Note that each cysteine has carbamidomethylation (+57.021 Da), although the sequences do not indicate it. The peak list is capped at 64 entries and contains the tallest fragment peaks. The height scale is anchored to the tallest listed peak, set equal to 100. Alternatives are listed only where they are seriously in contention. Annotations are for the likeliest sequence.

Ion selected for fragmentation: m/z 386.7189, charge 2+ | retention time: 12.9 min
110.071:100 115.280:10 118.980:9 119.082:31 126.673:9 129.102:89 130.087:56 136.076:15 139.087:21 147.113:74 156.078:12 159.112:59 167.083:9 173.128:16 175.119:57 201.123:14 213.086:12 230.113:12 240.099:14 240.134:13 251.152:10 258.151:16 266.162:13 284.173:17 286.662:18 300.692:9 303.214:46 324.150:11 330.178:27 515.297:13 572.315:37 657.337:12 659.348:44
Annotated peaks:
- 175.119: y1
- 303.214: y2
- 659.348: y6
- 572.315: y5
- 330.178: y6^2
- 286.662: y5^2
- 173.128: a2
- 258.151: y4^2
- 201.123: b2
- 240.134: b3-H2O
- 515.297: y4
Rank 1: LSGPDKR
Chance of being right: 0.98
Other candidates: -
Mods: none; Theoretical neutral mass: 771.4239 Da; Precursor mass error: -0.8 ppm; Intensity explained: 33%; Cleavages seen: 5 of 6; Source protein: Vasorin (VASN, Q6EMK4); Residues the ladder does not order: P4-D5

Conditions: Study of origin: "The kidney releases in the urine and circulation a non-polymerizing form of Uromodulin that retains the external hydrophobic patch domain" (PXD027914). The biological material was derived from Homo sapiens. Experimental condition: material: urine; method: Orbitrap Exploris 480, FAIMS 3 compensation voltages, 180 min gradient. Protein digestion was performed with trypsin. Fragmentation: HCD.